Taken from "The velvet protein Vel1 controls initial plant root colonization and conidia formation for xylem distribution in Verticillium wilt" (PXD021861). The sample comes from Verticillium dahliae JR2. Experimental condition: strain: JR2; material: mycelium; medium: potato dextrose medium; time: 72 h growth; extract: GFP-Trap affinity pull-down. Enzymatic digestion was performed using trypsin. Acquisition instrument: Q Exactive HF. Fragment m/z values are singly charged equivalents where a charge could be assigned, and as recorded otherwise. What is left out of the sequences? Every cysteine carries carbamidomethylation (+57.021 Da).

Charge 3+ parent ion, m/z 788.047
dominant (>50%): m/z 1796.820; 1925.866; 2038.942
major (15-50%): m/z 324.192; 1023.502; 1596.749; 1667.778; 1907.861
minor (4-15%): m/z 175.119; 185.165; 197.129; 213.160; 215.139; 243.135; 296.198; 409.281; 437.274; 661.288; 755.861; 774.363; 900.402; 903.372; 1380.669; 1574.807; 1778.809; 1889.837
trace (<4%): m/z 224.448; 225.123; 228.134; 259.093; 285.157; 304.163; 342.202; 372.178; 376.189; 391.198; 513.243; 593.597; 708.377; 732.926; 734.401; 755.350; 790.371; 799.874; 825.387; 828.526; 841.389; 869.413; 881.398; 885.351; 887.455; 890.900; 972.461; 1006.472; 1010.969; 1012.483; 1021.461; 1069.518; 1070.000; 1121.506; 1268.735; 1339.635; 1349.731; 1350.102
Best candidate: (pyro)-QIVIEEASENKDWETFRER
Posterior probability: 99%
Next best: none found
Elemental formula: C103H156N28O36; Monoisotopic mass: 2361.1237 Da; Bond coverage: 12 of 18; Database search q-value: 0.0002
Marked peaks: y1 175.119, y2 304.163, y5 708.377, y7 1023.502, y10 1380.669, y11²⁺ 755.350, y12 1596.749, y13 1667.778, y14 1796.820, y15 1925.866, y16 2038.942, y17²⁺ 1069.518, b2 225.123, b3 324.192, b4 437.274, b12 1339.635, y7-NH3 1006.472, y8-NH3 1121.506, y12-NH3²⁺ 790.371, y13-H2O²⁺ 825.387, y14-H2O 1778.809, y15-H2O 1907.861, y16-H2O²⁺ 1010.969, b15-H2O²⁺ 869.413, a2 197.129, a3 296.198, a4 409.281, int(IV-CO) 185.165, int(IV) 213.160, int(IE-CO) 215.139, int(IE) 243.135, int(EE) 259.093, int(VIE) 342.202, int(IEE) 372.178